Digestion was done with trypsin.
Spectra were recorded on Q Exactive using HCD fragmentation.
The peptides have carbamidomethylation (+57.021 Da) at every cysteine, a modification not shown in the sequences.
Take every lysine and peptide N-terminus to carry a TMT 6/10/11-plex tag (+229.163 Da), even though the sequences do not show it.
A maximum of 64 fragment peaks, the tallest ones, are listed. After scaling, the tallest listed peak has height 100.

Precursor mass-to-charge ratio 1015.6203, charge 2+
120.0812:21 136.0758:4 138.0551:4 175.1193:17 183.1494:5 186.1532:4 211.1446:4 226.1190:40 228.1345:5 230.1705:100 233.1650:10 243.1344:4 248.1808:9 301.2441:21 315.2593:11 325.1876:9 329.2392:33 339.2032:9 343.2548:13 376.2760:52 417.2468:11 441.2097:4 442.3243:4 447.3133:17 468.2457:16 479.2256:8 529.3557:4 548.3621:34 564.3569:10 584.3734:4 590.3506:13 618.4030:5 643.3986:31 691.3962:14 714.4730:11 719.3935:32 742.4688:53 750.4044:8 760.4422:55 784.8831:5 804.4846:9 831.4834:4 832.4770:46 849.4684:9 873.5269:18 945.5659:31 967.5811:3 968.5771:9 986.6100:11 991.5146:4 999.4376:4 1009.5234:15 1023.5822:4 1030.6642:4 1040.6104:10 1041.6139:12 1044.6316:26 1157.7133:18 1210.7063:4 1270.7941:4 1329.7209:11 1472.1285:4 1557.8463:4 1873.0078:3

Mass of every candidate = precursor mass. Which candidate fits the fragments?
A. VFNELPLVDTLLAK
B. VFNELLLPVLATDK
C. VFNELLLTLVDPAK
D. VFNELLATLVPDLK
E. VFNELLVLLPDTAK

Answer: E

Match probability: 99%
What each peak is: 120.0812 = imm. F, 183.1494 = int LP-CO, 211.1446 = int LP, 230.1705 = intact tag, 243.1344 = int EL, 301.2441 = a1, 329.2392 = b1, 376.2760 = y1, 447.3133 = y2, 548.3621 = y3, 590.3506 = b3, 691.3962 = a4, 719.3935 = b4, 760.4422 = y5, 804.4846 = a5, 832.4770 = b5, 873.5269 = y6, 945.5659 = b6, 986.6100 = y7, 1044.6316 = b7, 1157.7133 = b8, 1270.7941 = b9